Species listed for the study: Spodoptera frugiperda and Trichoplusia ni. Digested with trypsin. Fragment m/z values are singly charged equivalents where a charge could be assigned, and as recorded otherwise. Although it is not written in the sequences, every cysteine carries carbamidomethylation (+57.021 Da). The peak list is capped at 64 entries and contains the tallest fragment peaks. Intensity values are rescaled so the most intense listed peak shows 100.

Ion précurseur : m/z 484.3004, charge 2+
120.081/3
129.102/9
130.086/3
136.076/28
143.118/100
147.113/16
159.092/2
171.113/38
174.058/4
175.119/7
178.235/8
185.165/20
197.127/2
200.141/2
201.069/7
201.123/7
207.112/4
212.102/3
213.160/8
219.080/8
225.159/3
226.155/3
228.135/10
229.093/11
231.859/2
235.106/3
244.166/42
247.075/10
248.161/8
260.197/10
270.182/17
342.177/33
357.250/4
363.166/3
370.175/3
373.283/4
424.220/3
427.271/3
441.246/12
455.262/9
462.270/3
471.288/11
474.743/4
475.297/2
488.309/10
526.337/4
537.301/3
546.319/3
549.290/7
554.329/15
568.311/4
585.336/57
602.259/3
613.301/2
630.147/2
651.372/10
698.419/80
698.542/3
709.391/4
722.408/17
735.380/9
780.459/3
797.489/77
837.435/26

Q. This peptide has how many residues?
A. 9 residues in total.

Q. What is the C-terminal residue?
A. Lysine (K).

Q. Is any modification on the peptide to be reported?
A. No reportable modification.

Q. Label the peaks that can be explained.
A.
- y1, 147.11
- y2, 244.17
- y3, 357.25
- y5, 585.34
- y6, 698.42
- y7, 797.49
- b2, 171.11
- b3, 270.18
- y1-H2O, 129.10
- y1-NH3, 130.09
- y2-H2O, 226.16
- y5-NH3, 568.31
- y7-NH3, 780.46
- a2, 143.12
- prec-H2O(2+), 475.30
- int. IV-CO, 185.17
- int. IN-CO, 200.14
- int. IV, 213.16
- int. IN, 228.14
- int. NN, 229.09
- int. INN, 342.18
- int. VINN, 441.25
- int. INNL, 455.26

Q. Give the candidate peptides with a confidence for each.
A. GIVINNLPK, near certain

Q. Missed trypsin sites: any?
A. No.

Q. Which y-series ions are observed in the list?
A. y1, y2, y3, y5, y6 and y7.